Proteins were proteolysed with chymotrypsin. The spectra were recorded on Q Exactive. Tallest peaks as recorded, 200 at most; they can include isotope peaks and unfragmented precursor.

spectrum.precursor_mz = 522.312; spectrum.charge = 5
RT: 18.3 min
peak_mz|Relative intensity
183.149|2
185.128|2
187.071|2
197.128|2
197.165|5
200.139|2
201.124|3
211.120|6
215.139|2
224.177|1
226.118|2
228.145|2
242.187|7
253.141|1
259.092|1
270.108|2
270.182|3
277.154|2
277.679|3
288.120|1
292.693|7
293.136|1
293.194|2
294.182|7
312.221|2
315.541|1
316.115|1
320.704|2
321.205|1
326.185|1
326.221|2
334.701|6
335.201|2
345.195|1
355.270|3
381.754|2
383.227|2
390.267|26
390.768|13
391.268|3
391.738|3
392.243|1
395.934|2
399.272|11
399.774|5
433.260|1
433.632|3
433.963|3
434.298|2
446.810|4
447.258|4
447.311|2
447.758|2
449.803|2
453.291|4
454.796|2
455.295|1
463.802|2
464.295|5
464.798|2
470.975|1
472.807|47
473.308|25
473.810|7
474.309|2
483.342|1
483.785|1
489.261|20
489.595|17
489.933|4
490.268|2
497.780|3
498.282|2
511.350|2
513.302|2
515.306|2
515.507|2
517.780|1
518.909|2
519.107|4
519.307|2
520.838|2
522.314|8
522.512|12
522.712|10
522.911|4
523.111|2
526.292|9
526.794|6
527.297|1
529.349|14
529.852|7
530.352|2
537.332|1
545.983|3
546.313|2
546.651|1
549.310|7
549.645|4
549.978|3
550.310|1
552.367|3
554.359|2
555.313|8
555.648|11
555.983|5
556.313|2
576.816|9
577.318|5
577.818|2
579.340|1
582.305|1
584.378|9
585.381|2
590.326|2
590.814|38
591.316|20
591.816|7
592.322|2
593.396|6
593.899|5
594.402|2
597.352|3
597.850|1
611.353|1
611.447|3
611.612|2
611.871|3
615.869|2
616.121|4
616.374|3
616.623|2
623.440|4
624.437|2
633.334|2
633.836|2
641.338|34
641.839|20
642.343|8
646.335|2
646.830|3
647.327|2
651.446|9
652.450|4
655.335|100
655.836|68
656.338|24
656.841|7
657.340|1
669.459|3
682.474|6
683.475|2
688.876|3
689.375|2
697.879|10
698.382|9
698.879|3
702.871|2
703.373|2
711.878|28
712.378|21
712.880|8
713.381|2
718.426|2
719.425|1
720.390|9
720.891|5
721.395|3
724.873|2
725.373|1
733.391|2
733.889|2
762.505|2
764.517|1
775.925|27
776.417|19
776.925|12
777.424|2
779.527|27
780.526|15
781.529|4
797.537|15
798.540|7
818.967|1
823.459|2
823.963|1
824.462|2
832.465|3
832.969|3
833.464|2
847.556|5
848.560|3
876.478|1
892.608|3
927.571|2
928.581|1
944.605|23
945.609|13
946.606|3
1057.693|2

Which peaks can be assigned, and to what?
{"294.182": "y2 +KF", "197.128": "y3++ +V", "847.556": "y7", "944.605": "y8 +P", "472.807": "y8++", "315.541": "y8+++", "1057.693": "y9 +I", "529.349": "y9++", "593.396": "y10++ +K", "395.934": "y10+++", "433.632": "y11+++ +I", "228.145": "b2 +AR", "554.359": "b5 +IGR", "277.679": "b5++", "334.701": "b6++ +N", "383.227": "b7++ +P", "447.258": "b8++ +Q", "497.780": "b9++ +T", "526.292": "b10++ +G", "590.814": "b11++ +E", "655.335": "b12++ +E", "711.878": "b13++ +I", "775.925": "b14++ +K", "832.465": "b15++ +I", "555.313": "b15+++", "277.154": "y2-NH3", "474.309": "y4-H2O", "927.571": "y8-NH3", "464.295": "y8-NH3++", "211.120": "b2-NH3", "326.185": "b6-NH3++", "876.478": "b8-NH3", "517.780": "b10-NH3++", "582.305": "b11-NH3++", "646.335": "b12-H2O++", "702.871": "b13-H2O++", "823.459": "b15-H2O++", "518.909": "p-NH3^5", "522.314": "p^5", "187.071": "internal GE", "200.139": "internal AK", "226.118": "internal PQ", "242.187": "internal IK", "259.092": "internal EE", "270.108": "internal TGE-H2O", "288.120": "internal TGE", "316.115": "internal GEE", "355.270": "internal IKI", "453.291": "internal PAKR", "483.342": "internal KRVV", "552.367": "internal PAKRV", "335.201": "b6++ isotope", "433.963": "y11+++ isotope", "434.298": "y11+++ 2nd isotope", "447.758": "b8++ isotope", "464.798": "y8-NH3++ isotope", "473.308": "y8++ isotope", "473.810": "y8++ 2nd isotope", "498.282": "b9++ isotope", "519.107": "p-NH3^5 isotope", "519.307": "p-NH3^5 2nd isotope", "522.512": "p^5 isotope", "522.712": "p^5 2nd isotope", "522.911": "p^5 3rd isotope", "526.794": "b10++ isotope", "527.297": "b10++ 2nd isotope", "529.852": "y9++ isotope", "530.352": "y9++ 2nd isotope", "555.648": "b15+++ isotope", "555.983": "b15+++ 2nd isotope", "556.313": "b15+++ 3rd isotope", "591.316": "b11++ isotope", "591.816": "b11++ 2nd isotope", "592.322": "b11++ 3rd isotope", "593.899": "y10++ isotope", "594.402": "y10++ 2nd isotope", "655.836": "b12++ isotope", "656.338": "b12++ 2nd isotope", "656.841": "b12++ 3rd isotope", "703.373": "b13-H2O++ isotope", "712.378": "b13++ isotope", "712.880": "b13++ 2nd isotope", "713.381": "b13++ 3rd isotope", "823.963": "b15-H2O++ isotope", "824.462": "b15-H2O++ 2nd isotope", "832.969": "b15++ isotope", "833.464": "b15++ 2nd isotope", "848.560": "y7 isotope", "928.581": "y8-NH3 isotope", "945.609": "y8 isotope", "946.606": "y8 2nd isotope"}

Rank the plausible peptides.
1) ARIGRNPQTGEEIKIPAKRVVKF (prob. 99%)

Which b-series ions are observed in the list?
b2, b5, b6, b7, b8, b9, b10, b11, b12, b13, b14 and b15.